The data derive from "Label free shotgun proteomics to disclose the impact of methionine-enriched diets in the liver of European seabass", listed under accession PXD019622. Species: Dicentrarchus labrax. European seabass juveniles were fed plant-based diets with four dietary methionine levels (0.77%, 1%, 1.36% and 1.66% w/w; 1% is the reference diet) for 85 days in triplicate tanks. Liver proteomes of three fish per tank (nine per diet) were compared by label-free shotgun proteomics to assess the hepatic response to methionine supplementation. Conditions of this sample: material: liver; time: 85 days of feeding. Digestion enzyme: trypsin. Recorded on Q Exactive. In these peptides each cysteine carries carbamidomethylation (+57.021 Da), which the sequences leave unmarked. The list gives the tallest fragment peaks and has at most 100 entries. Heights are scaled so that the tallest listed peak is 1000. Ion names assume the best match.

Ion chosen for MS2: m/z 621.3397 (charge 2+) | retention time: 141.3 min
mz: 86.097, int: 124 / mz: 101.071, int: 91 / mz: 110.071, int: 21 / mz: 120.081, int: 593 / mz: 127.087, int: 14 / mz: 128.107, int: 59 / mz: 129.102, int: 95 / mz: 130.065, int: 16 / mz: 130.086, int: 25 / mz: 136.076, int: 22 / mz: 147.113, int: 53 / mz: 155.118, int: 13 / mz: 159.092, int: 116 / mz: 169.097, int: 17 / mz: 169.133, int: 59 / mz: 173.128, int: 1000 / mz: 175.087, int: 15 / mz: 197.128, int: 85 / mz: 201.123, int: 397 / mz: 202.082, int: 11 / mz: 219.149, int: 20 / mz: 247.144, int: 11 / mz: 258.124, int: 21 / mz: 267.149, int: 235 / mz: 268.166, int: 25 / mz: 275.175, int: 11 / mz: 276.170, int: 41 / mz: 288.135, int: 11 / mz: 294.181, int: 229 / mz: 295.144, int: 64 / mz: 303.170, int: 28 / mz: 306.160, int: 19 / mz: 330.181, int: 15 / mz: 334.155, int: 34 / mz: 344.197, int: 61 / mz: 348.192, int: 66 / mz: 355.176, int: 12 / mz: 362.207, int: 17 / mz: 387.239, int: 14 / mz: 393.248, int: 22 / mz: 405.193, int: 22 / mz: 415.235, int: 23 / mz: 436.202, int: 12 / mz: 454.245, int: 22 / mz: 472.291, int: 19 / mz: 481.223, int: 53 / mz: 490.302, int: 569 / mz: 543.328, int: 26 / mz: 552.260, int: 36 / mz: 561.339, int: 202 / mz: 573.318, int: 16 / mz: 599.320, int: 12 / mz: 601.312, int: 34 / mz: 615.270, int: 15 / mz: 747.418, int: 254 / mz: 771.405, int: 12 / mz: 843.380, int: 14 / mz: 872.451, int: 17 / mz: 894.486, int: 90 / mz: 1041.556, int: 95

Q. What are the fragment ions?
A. 120.08 imm. F, 129.10 y1-H2O, 130.09 y1-NH3, 147.11 y1, 159.09 imm. W, 169.10 internal-AP, 169.13 internal-PV-CO, 173.13 a2, 197.13 internal-PV, 201.12 b2, 219.15 internal-VF-CO, 247.14 internal-VF, 258.12 internal-WA, 267.15 internal-FF-CO, 268.17 internal-APV, 276.17 y2-H2O, 294.18 y2, 295.14 internal-FF, 306.16 internal-FW-CO, 330.18 b3-H2O, 334.16 internal-FW, 344.20 internal-PVF, 348.19 b3, 355.18 internal-WAP, 393.25 y3, 405.19 internal-FWA, 415.24 internal-APVF, 454.25 internal-WAPV, 472.29 y4-H2O, 481.22 internal-FFW, 490.30 y4, 552.26 internal-FFWA, 561.34 y5, 747.42 y6, 894.49 y7, 1041.56 y8

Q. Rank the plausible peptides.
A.
#1 TVFFWAPVFK, almost certain, 99%

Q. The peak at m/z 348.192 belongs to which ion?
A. Identity of m/z 348.192: b3 - the first 3 residues (TVF), charge 1+.